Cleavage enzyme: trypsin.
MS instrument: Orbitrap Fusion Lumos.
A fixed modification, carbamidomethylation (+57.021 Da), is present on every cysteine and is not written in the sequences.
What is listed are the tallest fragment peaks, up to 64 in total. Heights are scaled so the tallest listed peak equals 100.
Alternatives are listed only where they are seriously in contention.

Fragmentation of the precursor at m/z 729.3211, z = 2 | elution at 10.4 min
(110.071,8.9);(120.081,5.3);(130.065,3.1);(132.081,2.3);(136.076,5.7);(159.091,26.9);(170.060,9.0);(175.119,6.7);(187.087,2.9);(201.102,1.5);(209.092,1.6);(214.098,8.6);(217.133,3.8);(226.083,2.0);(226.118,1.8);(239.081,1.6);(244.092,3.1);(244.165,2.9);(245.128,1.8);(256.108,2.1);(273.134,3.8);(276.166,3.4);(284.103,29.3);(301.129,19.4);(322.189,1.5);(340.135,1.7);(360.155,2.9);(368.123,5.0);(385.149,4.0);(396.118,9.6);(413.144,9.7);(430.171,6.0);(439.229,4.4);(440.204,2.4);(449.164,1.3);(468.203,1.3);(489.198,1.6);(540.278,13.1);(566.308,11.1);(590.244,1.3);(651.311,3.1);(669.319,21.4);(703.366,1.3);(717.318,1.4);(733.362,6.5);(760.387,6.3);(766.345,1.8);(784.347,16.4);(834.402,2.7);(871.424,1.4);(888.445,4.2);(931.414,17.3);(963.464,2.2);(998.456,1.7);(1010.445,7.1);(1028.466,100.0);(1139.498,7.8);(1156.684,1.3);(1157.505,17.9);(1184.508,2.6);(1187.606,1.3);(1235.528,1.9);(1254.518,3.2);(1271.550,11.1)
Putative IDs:
1) WNEPFDETYTR [0.99]
Theoretical neutral mass: 1456.6259 Da; Mass error: +1.2 ppm; Cleavages seen: 10 of 10; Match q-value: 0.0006; Neutral mass: 1456.628 Da
Peaks accounted for: y1 = 175.119, y2 = 276.166, y3 = 439.229, y4 = 540.278, y5 = 669.319, y6 = 784.347, y7 = 931.414, y8 = 1028.466, y9 = 1157.505, y10 = 1271.550, b2 = 301.129, b3 = 430.171, y5-18 = 651.311, y9-18 = 1139.498, y10-17 = 1254.518, b2-17 = 284.103, b3-17 = 413.144, a2 = 273.134, internal-PF-28 = 217.133, internal-NE-18 = 226.083, internal-NE = 244.092, internal-PF = 245.128, internal-PFD = 360.155, internal-EPFD = 489.198, internal-PFDET = 590.244, F immonium = 120.081, Y immonium = 136.076, W immonium = 159.091
Probable second peptide in the scan: LGCHPQTGFADIQGHPFFR (3+, m/z 729.02): y2 = 322.189, b4 = 468.203, y4 = 566.308, y5 = 703.366, y6 = 760.387, y7 = 888.445, b11 = 1184.508